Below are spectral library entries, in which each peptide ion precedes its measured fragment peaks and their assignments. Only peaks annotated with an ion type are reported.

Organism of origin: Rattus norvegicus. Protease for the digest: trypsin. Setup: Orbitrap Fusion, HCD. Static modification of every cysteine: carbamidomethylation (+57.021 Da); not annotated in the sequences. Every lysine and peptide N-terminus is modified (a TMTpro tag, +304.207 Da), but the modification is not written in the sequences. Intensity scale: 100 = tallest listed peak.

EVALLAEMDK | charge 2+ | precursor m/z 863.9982
305.21 36 whole tag
406.26 30 a1+
434.26 100 b1+
451.32 92 y1+
505.33 17 a2+
533.33 63 b2+
566.35 23 y2+
576.37 9 a3+
604.36 95 b3+
689.45 12 a4+
697.39 22 y3+
717.45 91 b4+
826.43 19 y4+
830.53 45 b5+
897.47 26 y5+
901.57 24 b6+
1010.55 14 y6+
1030.61 19 b7+
1123.63 5 y7+
1276.67 7 b9+
1293.74 6 y9+
Assignment confidence: 0.99

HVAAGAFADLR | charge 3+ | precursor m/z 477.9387
120.08 13 imm. F
158.09 6 y1-NH3+
175.12 18 y1+
200.10 3 internal AAG
221.64 18 b1++
271.17 14 b2++
288.20 53 y2+
305.21 10 whole tag
306.69 9 b3++
334.14 3 internal FAD
342.21 3 b4++
370.72 8 b5++
414.28 24 a1+
442.27 100 b1+
474.27 2 y4+
541.34 5 b2+
621.33 3 y5+
749.39 8 y7+
820.43 8 y8+
891.47 4 y9+
Assignment confidence: 0.99

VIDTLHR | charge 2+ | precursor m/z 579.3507
158.09 13 y1-NH3+
175.12 75 y1+
251.15 6 internal LH
295.15 16 y2-NH3+
305.21 12 whole tag
312.18 8 y2+
352.20 6 internal TLH
376.29 11 a1+
404.28 27 b1+
425.26 6 y3+
509.28 7 y4-NH3+
517.37 8 b2+
526.31 100 y4+
624.31 4 y5-NH3+
632.39 27 b3+
641.34 5 y5+
715.43 7 b4-H2O+
733.44 15 b4+
754.42 7 y6+
828.51 6 b5-H2O+
846.52 8 b5+
Assignment confidence: 0.99